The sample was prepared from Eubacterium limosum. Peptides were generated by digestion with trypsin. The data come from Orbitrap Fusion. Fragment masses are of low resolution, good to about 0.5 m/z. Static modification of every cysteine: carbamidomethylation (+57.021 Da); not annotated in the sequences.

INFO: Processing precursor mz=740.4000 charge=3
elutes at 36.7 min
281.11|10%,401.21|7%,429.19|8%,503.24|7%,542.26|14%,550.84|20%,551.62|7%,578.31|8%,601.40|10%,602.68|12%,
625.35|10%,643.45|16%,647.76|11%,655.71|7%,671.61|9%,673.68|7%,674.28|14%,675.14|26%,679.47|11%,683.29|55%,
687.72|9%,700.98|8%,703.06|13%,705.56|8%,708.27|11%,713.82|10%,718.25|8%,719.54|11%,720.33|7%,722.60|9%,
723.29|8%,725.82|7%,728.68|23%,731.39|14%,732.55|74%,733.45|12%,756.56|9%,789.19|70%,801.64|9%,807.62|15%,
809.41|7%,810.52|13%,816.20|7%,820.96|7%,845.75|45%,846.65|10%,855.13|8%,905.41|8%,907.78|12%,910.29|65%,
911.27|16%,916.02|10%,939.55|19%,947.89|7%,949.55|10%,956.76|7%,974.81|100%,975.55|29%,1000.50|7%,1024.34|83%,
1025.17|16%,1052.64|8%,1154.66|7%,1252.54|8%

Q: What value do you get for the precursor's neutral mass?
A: First m/z − 1.00728, then × 3: 2218.178 Da.

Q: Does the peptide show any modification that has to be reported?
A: No reportable modification.

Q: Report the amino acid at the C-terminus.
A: It is lysine (K).

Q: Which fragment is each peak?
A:
550.84	y10^2
601.40	y11^2
643.45	b6
675.14	y12^2
683.29	y18^3
723.29	y13-H2O^2
732.55	y13^2
756.56	b7
789.19	y14^2
809.41	b14^2
845.75	y15^2
910.29	y16^2
974.81	y17^2
1000.50	b9-H2O
1024.34	y18^2

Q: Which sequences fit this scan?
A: {"TAVEELLDFTEQLKPSATVK": "secure, 99%"}

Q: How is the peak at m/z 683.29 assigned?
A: Ion: y18^3. m/z: 683.29. Corresponds to the last 18 residues (VEELLDFTEQLKPSATVK), charge 3+.